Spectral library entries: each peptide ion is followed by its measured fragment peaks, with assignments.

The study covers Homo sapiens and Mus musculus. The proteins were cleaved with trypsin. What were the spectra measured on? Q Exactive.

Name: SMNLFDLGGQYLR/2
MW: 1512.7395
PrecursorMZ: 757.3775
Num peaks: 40
110.071 178
120.080 393 imm F
129.102 271
130.065 118
136.075 148 imm Y
143.081 277
147.112 87
157.060 70
159.091 439
159.112 148
171.112 73 int(LG)
175.118 237 y1
178.053 175
187.107 72
191.084 345 a2
200.139 297 int(NL-CO)
202.082 140
210.024 481
216.100 71
217.081 82
219.079 344 b2
228.133 160 int(NL)
246.090 66 int(MN)
288.202 85 y2
333.121 716 b3
371.133 56
418.211 111 a4
428.192 57 b4-H2O
446.204 188 b4
451.264 68 y3
490.227 58 int(NLFD)
548.253 61
636.344 159 y5
693.366 740 y6
806.449 566 y7
921.475 798 y8
1010.447 79
1068.542 999 y9
1181.627 225 y10
1295.668 179 y11
Assignment confidence: 0.99

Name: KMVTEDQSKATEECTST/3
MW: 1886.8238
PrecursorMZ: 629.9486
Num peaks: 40
130.050 129
147.113 182
153.066 86
161.092 82
171.076 999
189.087 481 y2-H2O
203.121 94
207.098 454 y2
231.098 128 int(TE)
242.187 90
253.987 110
260.143 130 b2
272.124 219
275.208 138
359.210 271 b3
460.260 69 b4
565.360 85
565.831 124
589.305 98 b5
601.297 107 b11-H2O++
612.267 79
617.943 111
620.874 258
665.824 75 b12-H2O++
666.324 104 b12-NH3++
674.827 188 b12++
704.327 279 b6
730.349 79 b13-H2O++
739.349 117 b13++
739.853 142 b13++ iso1
790.854 160 b14++
800.420 123
815.380 72
832.383 226 b7
841.388 85 b15++
871.462 312
919.426 162 b8
956.558 81
984.541 558
1112.649 126
Assignment confidence: 0.99

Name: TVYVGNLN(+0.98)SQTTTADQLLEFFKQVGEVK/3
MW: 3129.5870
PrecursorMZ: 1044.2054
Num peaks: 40
235.143 409 int(VY-CO)
246.180 179 y2
263.138 235 int(VY)
271.139 134 int(VGN)
319.164 159
364.185 934 b3
432.244 286 y4
463.254 109 b4
531.314 142 y5
547.286 125
617.292 149 b6-NH3
659.373 162 y6
747.405 111 b7
787.467 161 y7
934.539 180 y8
977.013 120 y17++
977.515 159 y17++ iso1
1027.544 243 y18++
1081.602 260 y9
1083.060 100 y19-NH3++
1091.571 166 y19++
1135.086 463 y20++
1183.598 115 y21-H2O++
1184.095 191 y21-NH3++
1192.603 999 y21++
1210.642 277 y10
1249.149 313 y22++
1306.172 146 y23++
1323.725 271 y11
1325.693 107
1326.169 209 y24-NH3++
1334.675 575 y24++
1384.214 170 y25++
1436.813 121 y12
1465.741 98 y26++
1564.873 164 y13
1679.900 165 y14
1750.931 127 y15
1851.982 126 y16
1953.021 127 y17
Assignment confidence: 0.99